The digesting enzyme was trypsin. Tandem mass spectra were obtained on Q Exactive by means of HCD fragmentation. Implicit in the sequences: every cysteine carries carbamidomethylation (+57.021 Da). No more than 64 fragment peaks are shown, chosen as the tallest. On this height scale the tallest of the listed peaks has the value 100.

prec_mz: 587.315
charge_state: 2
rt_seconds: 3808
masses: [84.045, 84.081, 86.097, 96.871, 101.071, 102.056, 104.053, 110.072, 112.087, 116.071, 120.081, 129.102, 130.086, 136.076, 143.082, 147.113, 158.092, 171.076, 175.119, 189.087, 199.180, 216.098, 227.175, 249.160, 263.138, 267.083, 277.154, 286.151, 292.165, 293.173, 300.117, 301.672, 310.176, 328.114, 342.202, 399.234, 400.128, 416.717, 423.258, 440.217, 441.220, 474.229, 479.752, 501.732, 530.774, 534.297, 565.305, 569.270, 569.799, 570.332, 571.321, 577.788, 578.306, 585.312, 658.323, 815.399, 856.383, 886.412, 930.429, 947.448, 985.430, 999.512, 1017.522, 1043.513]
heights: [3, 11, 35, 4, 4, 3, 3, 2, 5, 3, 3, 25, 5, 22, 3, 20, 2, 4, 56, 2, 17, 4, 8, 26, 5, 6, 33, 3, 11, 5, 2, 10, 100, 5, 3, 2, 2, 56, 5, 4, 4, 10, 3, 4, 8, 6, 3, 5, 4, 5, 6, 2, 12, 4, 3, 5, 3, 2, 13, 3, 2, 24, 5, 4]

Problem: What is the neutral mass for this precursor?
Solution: The expression (m/z − 1.00728) × 2 evaluates to 1172.615 Da.

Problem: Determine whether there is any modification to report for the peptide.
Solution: No modifications to list.

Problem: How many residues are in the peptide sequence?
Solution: 10 amino acid residues.

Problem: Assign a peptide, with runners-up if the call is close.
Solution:
#1 ILDTEGRVDR (prob. 0.99)

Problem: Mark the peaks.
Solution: 175.119: y1+, 301.672: y5++, 416.717: y7++, 947.448: y8+, 474.229: y8++, 530.774: y9++, 227.175: b2+, 342.202: b3+, 999.512: b9+, 158.092: y1-NH3+, 585.312: y5-NH3+, 815.399: y7-NH3+, 930.429: y8-NH3+, 1043.513: y9-NH3+, 199.180: a2+, 578.306: p-H2O++, 84.045: immonium E-H2O, 86.097: immonium L/I, 102.056: immonium E, 112.087: immonium R-NH3

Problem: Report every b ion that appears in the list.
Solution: b2, b3 and b9.

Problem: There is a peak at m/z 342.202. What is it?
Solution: m/z 342.202 is due to b3+, that is, the first 3 residues (ILD), charge 1+.

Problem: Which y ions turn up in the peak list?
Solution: y1, y5, y7, y8 and y9.

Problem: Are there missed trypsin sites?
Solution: 1, C-terminal to R7.